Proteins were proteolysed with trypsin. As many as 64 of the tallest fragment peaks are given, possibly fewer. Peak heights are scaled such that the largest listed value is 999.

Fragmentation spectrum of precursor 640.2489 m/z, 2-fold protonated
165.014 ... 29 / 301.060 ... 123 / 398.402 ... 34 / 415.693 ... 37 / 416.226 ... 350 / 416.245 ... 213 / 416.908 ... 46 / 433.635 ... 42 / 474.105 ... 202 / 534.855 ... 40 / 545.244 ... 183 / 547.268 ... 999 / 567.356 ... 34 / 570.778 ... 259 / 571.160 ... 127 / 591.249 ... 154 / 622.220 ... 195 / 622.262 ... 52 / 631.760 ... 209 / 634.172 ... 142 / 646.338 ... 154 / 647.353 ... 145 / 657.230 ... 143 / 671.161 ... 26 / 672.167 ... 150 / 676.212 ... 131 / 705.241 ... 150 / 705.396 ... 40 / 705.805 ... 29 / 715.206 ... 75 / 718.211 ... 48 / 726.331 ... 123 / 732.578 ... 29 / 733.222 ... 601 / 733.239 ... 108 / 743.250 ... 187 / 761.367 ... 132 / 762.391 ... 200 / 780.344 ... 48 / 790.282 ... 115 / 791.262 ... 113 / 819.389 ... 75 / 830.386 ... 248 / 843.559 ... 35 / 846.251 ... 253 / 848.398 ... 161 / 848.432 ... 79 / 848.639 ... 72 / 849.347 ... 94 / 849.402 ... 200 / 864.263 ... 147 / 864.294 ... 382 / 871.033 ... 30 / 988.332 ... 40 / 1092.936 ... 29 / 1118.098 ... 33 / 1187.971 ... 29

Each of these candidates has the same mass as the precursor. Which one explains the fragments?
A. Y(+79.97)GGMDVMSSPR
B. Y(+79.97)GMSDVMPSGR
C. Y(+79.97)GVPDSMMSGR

Candidate B, Y(+79.97)GMSDVMPSGR. Count the b and y ions that match: 1 for A, 8 for B and 1 for C.

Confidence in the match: 99%
Explained peaks: 416.23 y4, 547.27 y5, 646.34 y6, 761.37 y7, 848.40 y8, 301.06 b2, 733.22 b6, 864.26 b7, 830.39 y8-H2O, 415.69 y8-H2O(2+), 846.25 b7-H2O